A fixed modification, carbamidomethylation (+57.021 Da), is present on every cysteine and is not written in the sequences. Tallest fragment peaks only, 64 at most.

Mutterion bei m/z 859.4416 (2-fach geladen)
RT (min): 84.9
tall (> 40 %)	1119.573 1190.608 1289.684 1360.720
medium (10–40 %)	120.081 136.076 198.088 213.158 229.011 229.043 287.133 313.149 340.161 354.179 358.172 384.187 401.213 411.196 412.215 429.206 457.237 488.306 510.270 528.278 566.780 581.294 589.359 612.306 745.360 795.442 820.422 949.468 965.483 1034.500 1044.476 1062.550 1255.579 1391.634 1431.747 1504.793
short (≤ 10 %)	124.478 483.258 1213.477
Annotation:
* 488.306 = y4
* 589.359 = y5 +T
* 820.422 = y7 +CA
* 949.468 = y8 +E
* 1062.550 = y9 +L
* 1119.573 = y10 +G
* 1190.608 = y11 +A
* 1289.684 = y12 +V
* 1360.720 = y13 +A
* 1431.747 = y14 +A
* 287.133 = b4
* 358.172 = b5 +A
* 429.206 = b6 +A
* 528.278 = b7 +V
* 198.088 = b3-H2O
* 340.161 = b5-H2O
* 411.196 = b6-H2O
* 510.270 = b7-H2O
* 401.213 = a6
Best hit: GSAAAAVAGLECATLLDK (confidence 99%)
Calculated mass: 1716.8716 Da
Bond coverage: 10 of 17
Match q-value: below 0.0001
Source protein: Potassium voltage-gated channel subfamily B member 1 (KCNB1, Q14721)

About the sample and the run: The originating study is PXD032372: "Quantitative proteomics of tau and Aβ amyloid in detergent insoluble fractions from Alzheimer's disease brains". The sample originates from Homo sapiens. Peptides were produced with trypsin as the protease. Mass spectrometer: Orbitrap Eclipse. Fragmentation method: HCD.